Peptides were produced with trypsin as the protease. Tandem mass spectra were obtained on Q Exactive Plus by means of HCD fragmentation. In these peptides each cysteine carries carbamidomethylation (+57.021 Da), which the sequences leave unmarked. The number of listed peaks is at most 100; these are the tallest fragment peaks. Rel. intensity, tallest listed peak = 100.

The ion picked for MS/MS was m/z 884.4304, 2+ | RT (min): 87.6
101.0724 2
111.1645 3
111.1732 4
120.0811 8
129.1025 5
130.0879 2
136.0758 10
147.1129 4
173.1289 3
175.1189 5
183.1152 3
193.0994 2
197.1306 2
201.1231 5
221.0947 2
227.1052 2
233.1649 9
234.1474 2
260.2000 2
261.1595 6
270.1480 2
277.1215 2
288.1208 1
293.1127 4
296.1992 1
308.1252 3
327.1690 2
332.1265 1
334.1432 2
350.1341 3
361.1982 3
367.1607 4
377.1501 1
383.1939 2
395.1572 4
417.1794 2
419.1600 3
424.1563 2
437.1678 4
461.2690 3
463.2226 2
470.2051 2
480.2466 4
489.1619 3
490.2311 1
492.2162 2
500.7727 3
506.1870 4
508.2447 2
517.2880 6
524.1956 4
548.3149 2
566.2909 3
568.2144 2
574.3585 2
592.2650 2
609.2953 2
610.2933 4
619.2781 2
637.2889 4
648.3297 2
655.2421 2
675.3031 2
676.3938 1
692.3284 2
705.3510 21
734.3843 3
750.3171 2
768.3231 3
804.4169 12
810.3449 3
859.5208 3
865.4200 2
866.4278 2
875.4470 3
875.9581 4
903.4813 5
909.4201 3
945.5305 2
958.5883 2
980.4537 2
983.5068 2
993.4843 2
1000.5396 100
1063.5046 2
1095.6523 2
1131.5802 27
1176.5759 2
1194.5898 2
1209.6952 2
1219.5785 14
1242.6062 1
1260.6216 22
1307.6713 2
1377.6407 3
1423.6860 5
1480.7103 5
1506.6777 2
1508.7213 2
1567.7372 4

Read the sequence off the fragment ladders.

With a charge of 2+, the precursor at m/z 884.4304 amounts to 1766.846 Da as a neutral molecule.

y ions, from the C-terminus, starting at water plus a proton (19.018):
y1 175.1189: +156.1011 = R
y2 361.1982: +186.0793 = W
y? 517.2880: +156.0898 = a gap that could be R, or G + V
y? 648.3297: +131.0417 = M
y? 705.3510: +57.0213 = G
y? 804.4169: +99.0659 = V
y? 903.4813: +99.0644 = V
y? 1000.5396: +97.0583 = P
y? 1131.5802: +131.0406 = M
y? 1260.6216: +129.0414 = E
y? 1423.6860: +163.0644 = Y
y? 1480.7103: +57.0243 = G
y? 1567.7372: +87.0269 = S
Intact peptide (MH+) less the final y ion: 200.12 = a gap that could be L/I + S, or T + V

Start at 1.007 (a proton) and follow the b series from the N-terminus:
b2 201.1231: +200.1158 = a gap that could be L/I + S, or T + V
b? 508.2447: +307.1216 = a gap, not read here
b? 637.2889: +129.0442 = E
b? 768.3231: +131.0342 = M
b? 1063.5046: +295.1815 = a gap, not read here

Sequence with mass gaps: <gap 200.1158>SGYEMPVVGM<gap 156.0898>WR.

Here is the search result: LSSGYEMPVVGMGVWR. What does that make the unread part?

Gap 200.1158 -> LS (200.116)
Gap 156.0898 -> GV (156.090)
Peptide mass: 1766.848 Da (calculated).

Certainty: 99%
Fragment assignments: {"1000.5396": "y9", "1131.5802": "y10", "1260.6216": "y11", "705.3510": "y6", "804.4169": "y7", "136.0758": "immonium Y", "517.2880": "y4", "903.4813": "y8", "1423.6860": "y12", "201.1231": "b2", "1480.7103": "y13", "175.1189": "y1", "437.1678": "internal SGYE", "480.2466": "a5", "293.1127": "internal YE", "1567.7372": "y14", "637.2889": "b6", "395.1572": "internal SSGY", "768.3231": "b7", "350.1341": "internal GYE", "173.1289": "a2", "361.1982": "y2", "308.1252": "internal SGY", "566.2909": "y10^2", "500.7727": "y9^2", "183.1152": "b2-18", "750.3171": "b7-18", "327.1690": "b4-18", "508.2447": "b5", "1063.5046": "b10", "270.1480": "b3-18", "619.2781": "b6-18", "424.1563": "internal YEM", "648.3297": "y5", "983.5068": "y9-17", "1242.6062": "y11-18", "296.1992": "internal PVV", "332.1265": "internal GYE-18", "490.2311": "b5-18"}